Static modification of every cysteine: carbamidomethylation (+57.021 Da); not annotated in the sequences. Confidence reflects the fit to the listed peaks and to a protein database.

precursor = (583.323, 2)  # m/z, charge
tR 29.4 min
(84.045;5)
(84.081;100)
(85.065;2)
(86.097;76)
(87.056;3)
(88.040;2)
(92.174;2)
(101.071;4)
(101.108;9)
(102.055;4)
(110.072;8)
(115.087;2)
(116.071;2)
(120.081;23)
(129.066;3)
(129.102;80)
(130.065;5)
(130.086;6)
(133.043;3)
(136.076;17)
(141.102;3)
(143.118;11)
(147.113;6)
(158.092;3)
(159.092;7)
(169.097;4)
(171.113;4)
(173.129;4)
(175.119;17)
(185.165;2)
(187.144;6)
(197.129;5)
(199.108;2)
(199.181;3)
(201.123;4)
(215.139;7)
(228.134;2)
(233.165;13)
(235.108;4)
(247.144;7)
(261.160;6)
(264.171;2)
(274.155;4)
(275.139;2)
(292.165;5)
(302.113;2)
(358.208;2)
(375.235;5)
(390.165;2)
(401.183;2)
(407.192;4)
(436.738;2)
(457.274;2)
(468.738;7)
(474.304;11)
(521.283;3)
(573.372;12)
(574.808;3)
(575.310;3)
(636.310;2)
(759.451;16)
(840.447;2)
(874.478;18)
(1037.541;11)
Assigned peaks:
ion	m/z
y1+ +R	175.119
y3+ +SL	375.235
y4+ +V	474.304
y5+ +V	573.372
y6+ +W	759.451
y7+ +D	874.478
y8+ +Y	1037.541
b2+ +KY	292.165
b3+ +D	407.192
y1-NH3+	158.092
y3-NH3+	358.208
y4-NH3+	457.274
b2-H2O+	274.155
b2-NH3+	275.139
b3-NH3+	390.165
a1+	101.108
a2+	264.171
p-NH3++	574.808
int(DWV)	401.183
imm. K-NH3	84.081
imm. L/I	86.097
imm. D	88.040
imm. Y	136.076
imm. W	159.092
p-NH3++ iso1	575.310
Sequences that fit: {"KYDWVVSLR": "99%"}
PTMs: none
Elemental formula: C55H84N14O14
Calculated mass: 1164.6291 Da
Bonds covered: 7 of 8
Source protein: GMP synthase [glutamine-hydrolyzing] (guaA, B6EGZ6)
Protein positions: 457-465
Species: Aliivibrio salmonicida
Order taken from the database: S7-L8

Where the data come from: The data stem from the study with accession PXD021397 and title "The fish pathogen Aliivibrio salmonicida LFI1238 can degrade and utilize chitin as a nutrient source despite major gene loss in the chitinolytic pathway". Sample source (organism): Aliivibrio salmonicida LFI1238. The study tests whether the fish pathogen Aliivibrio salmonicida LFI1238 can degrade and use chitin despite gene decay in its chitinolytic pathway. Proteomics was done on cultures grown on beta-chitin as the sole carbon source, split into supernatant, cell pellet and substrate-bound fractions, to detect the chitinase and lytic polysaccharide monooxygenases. Recorded for this sample: strain: LFI1238; medium: minimal medium with 1% beta-chitin as sole carbon source; time: mid-exponential phase. Digestion: trypsin. Instrument and fragmentation method: Q Exactive, HCD.